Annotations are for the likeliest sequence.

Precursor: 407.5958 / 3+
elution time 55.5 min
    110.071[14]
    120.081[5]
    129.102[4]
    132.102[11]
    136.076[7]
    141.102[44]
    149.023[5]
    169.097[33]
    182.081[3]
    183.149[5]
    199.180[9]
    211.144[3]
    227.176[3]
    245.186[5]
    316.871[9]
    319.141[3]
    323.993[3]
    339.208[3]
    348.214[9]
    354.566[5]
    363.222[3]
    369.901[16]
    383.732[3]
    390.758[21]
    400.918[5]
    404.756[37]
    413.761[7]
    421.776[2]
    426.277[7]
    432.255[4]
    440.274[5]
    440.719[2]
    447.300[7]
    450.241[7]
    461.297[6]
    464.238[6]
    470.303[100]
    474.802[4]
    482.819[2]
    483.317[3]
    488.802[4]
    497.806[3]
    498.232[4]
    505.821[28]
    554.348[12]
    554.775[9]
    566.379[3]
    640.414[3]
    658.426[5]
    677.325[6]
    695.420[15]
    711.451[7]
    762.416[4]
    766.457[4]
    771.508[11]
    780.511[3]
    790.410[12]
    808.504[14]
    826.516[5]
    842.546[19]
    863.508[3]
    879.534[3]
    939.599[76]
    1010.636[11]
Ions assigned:
132.10: y1
245.19: y2
658.43: y5
771.51: y6
842.55: y7
421.78: y7^2
939.60: y8
470.30: y8^2
1010.64: y9
505.82: y9^2
554.35: y10^2
369.90: y10^3
211.14: b2
488.80: b9^2
227.18: y2-H2O
640.41: y5-H2O
461.30: y8-H2O^2
183.15: a2
141.10: int PA-CO
169.10: int PA
566.38: int PAIRK
695.42: int PAIRKE
Sequence: LPAPAIRKEIL - 0.99
Formula: C57H101N15O14
Mass error: +0.3 ppm
Backbone bonds with an ion: 8 of 10
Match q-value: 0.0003
Protein match: Phospholipid phosphatase 3 (PLPP3, O14495)
Position in protein: 286-296
Organism: Homo sapiens
Neutral mass: 1219.766 Da

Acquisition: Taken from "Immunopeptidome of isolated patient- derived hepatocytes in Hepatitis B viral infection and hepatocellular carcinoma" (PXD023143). The sample derives from Homo sapiens. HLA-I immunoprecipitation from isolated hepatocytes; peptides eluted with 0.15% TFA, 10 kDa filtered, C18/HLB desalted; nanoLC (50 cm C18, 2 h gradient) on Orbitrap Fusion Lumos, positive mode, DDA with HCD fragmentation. A protease was not used on the sample before the peptides were measured. Data were collected with HCD fragmentation on Orbitrap Fusion Lumos.